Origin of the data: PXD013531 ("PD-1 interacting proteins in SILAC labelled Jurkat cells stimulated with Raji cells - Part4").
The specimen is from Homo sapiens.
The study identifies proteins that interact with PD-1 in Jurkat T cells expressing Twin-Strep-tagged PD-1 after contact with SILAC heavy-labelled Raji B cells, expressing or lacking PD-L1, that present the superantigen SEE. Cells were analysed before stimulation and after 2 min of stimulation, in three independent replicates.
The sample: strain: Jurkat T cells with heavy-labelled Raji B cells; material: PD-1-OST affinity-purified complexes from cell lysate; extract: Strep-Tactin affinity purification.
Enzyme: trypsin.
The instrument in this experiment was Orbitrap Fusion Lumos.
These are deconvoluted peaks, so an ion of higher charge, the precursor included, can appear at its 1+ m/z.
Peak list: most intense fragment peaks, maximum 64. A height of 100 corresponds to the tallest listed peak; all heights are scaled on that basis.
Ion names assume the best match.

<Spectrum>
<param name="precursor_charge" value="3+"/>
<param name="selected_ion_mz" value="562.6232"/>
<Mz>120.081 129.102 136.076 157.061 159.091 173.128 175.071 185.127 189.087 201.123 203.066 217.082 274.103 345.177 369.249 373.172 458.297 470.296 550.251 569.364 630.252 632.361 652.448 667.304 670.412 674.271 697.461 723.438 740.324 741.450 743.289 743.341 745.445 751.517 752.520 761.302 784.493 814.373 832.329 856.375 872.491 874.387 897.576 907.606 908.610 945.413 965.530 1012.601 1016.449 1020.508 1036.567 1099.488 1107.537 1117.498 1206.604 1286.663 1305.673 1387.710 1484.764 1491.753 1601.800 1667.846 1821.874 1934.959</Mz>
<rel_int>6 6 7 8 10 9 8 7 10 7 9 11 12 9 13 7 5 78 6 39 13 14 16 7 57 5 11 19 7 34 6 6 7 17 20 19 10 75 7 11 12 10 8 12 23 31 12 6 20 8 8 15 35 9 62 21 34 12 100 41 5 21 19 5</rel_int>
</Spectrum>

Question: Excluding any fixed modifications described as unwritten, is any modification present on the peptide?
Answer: Yes, the peptide is modified: a heavy SILAC label on R15.

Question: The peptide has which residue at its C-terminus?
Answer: Arginine (R)

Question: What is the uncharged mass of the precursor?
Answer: It comes to 1684.848 Da, via (m/z − 1.00728) × 3.

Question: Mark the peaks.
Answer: {"185.127": "y1 +R(+10)", "369.249": "y3 +AL", "470.296": "y4 +T", "569.364": "y5 +V", "670.412": "y6 +T", "741.450": "y7 +A", "872.491": "y8 +M", "630.252": "b5", "743.341": "b6 +I", "814.373": "b7 +A", "945.413": "b8 +M", "1016.449": "b9 +A", "1117.498": "b10 +T", "723.438": "y7-H2O", "1099.488": "b10-H2O", "550.251": "b10-H2O(2+)", "120.081": "F immonium"}

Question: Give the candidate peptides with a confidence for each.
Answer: FSHEEIAMATVTALR(+10), very strong

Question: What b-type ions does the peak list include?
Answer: b5, b6, b7, b8, b9 and b10.

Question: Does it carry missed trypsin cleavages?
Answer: No.

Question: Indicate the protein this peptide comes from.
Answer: Fructose-bisphosphate aldolase A (ALDOA, P04075), residues 244 to 258.